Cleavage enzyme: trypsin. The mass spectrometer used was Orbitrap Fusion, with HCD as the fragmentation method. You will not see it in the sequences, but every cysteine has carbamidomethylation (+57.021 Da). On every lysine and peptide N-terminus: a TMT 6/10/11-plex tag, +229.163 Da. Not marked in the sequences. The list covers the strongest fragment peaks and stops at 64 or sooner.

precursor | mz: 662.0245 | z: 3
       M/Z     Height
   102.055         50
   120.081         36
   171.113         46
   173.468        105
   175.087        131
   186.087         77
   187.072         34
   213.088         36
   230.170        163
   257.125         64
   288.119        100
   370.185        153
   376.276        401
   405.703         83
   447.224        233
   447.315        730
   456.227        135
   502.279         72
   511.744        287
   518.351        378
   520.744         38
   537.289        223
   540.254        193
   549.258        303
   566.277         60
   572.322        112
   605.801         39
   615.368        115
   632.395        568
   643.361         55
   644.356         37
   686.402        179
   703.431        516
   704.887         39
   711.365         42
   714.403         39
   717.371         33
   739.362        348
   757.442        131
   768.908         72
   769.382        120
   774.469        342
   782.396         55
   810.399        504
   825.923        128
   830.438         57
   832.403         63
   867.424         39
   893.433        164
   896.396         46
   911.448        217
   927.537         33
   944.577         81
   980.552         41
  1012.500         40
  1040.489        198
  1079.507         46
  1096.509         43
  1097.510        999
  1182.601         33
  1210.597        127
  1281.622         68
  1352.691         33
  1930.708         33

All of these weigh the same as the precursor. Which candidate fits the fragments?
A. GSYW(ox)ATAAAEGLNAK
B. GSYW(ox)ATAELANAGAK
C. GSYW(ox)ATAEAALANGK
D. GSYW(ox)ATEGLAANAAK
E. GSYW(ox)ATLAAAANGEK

D; GSYW(ox)ATEGLAANAAK.

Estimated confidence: 0.90
What each peak is:
  1097.51 b8
  447.32 y2
  632.40 y4
  703.43 y5
  810.40 b5
  376.28 y1
  518.35 y3
  739.36 b4
  774.47 y6
  537.29 b3
  911.45 b6
  1040.49 b7
  686.40 y5-NH3
  893.43 b6-H2O
  230.17 tag ion
  757.44 y6-NH3
  1210.60 b9
  615.37 y4-NH3
  288.12 int(TEG)
  944.58 y8
  186.09 int(AN)
  1281.62 b10
  257.13 int(AAN)
  102.06 imm(E)
  1079.51 b8-H2O
  171.11 int(GL)
  711.37 a4
  1012.50 a7
  187.07 int(EG)
  1182.60 a9